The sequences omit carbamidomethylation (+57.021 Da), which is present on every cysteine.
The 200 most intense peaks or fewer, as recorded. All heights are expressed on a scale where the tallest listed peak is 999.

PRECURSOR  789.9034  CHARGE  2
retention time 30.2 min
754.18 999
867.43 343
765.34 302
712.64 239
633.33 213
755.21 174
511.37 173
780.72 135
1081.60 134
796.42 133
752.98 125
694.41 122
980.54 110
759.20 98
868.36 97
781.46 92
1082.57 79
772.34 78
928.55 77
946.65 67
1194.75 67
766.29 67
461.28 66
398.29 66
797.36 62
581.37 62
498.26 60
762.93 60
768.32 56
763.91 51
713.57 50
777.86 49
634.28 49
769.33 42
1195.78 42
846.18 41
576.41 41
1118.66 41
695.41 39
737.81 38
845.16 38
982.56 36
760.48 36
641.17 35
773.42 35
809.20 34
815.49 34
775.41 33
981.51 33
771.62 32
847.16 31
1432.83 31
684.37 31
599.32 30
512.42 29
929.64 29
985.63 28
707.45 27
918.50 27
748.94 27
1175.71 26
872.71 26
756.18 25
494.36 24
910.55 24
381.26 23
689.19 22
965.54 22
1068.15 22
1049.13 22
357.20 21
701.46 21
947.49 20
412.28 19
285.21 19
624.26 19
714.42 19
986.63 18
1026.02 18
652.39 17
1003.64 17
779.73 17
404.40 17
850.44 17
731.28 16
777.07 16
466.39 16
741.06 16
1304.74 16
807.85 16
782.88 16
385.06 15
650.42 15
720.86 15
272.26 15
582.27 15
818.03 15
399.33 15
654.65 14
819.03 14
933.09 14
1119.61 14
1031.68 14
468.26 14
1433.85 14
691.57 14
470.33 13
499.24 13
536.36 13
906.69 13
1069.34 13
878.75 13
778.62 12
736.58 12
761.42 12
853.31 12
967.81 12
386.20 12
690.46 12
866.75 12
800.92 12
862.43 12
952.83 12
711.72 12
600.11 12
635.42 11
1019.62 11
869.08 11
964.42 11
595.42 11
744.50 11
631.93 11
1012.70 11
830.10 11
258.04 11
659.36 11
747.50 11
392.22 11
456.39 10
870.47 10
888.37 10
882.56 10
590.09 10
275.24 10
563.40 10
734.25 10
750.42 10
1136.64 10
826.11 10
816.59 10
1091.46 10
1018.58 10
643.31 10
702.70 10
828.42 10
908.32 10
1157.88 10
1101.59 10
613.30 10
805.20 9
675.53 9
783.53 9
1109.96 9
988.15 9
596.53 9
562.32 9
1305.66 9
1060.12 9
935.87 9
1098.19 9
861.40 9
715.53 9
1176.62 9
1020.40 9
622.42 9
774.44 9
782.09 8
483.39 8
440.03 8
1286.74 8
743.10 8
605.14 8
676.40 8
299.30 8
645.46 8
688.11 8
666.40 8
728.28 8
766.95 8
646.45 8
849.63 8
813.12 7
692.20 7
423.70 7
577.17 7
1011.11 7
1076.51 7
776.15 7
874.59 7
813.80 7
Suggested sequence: VGDILTIAYGDGEQK (prob. 99%)
Monoisotopic mass: 1577.7937 Da
Matched intensity: 36%
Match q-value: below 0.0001
Residues the ladder does not order: V1-I4, E13-Q14
Ions assigned:
867.43,y8
712.64,b7
633.33,y6
780.72,parent-H2O(2+)
1081.60,y10
796.42,y7
694.41,b7-H2O
980.54,y9
868.36,y8 iso1
1082.57,y10 iso1
928.55,b9-H2O
946.65,b9
1194.75,y11
461.28,y4
797.36,y7 iso1
581.37,b6-H2O
498.26,b5
713.57,b7 iso1
634.28,y6 iso1
1195.78,y11 iso1
576.41,y5
1118.66,b11
695.41,b7-H2O iso1
981.51,y9 iso1
1432.83,b14
599.32,b6
929.64,b9-H2O iso1
985.63,b10-H2O
1175.71,b12
357.20,a4
947.49,b9 iso1
986.63,b10-H2O iso1
582.27,b6-H2O iso1
1119.61,b11 iso1
1433.85,b14 iso1
499.24,b5 iso1

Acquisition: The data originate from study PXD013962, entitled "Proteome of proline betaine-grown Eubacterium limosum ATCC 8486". The sample derives from Eubacterium limosum. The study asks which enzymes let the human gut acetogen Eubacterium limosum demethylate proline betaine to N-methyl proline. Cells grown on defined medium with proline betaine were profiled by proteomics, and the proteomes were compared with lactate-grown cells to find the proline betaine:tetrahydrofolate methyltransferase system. Experimental condition: strain: ATCC 8486; material: cells; medium: defined medium with 50 mM proline betaine; treatment: growth substrate proline betaine. Proteins were digested with trypsin. Which instrument? Orbitrap Fusion. MS2 resolution: low (0.5 m/z tolerance).